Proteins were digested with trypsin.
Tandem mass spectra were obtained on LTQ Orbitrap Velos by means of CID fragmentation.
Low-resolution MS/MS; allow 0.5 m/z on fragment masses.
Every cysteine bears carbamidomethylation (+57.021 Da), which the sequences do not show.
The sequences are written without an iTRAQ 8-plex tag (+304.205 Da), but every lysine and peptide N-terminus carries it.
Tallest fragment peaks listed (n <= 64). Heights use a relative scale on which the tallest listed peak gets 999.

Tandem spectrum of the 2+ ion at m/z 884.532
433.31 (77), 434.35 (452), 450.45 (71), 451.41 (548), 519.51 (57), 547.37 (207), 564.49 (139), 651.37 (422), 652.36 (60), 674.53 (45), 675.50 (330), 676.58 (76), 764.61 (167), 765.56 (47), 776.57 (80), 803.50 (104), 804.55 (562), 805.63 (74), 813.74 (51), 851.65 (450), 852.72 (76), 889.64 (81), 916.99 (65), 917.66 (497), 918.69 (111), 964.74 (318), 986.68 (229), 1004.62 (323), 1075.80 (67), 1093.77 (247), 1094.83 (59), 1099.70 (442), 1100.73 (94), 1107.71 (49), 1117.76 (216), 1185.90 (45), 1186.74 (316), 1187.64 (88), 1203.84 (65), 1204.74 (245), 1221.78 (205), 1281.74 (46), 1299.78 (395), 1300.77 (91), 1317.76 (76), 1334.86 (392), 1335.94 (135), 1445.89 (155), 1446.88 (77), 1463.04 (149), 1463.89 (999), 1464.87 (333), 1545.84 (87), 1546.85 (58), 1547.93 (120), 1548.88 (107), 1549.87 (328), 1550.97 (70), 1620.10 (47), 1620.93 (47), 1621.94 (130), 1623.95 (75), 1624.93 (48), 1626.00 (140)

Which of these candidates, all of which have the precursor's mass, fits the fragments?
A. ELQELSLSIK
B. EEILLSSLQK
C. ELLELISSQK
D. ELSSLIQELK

The peptide is ELQELSLSIK (A). b and y ion matches: 18 for A, 6 for B, 7 for C and 9 for D.

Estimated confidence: near certain
What each peak is: 433.31 (y(1)-H2O); 434.35 (b(1)); 451.41 (y(1)); 519.51 (a(2)); 564.49 (y(2)); 651.37 (y(3)); 652.36 (y(3) M+1); 675.50 (b(3)); 676.58 (b(3) M+1); 764.61 (y(4)); 765.56 (y(4) M+1); 776.57 (a(4)); 804.55 (b(4)); 805.63 (b(4) M+1); 851.65 (y(5)); 852.72 (y(5) M+1); 889.64 (a(5)); 917.66 (b(5)); 918.69 (b(5) M+1); 964.74 (y(6)); 986.68 (b(6)-H2O); 1004.62 (b(6)); 1075.80 (y(7)-H2O); 1093.77 (y(7)); 1094.83 (y(7) M+1); 1099.70 (b(7)-H2O); 1117.76 (b(7)); 1186.74 (b(8)-H2O); 1187.64 (b(8)-H2O M+1); 1203.84 (y(8)-H2O); 1204.74 (b(8)); 1221.78 (y(8)); 1299.78 (b(9)-H2O); 1300.77 (b(9)-H2O M+1); 1317.76 (b(9)); 1334.86 (y(9)); 1335.94 (y(9) M+1)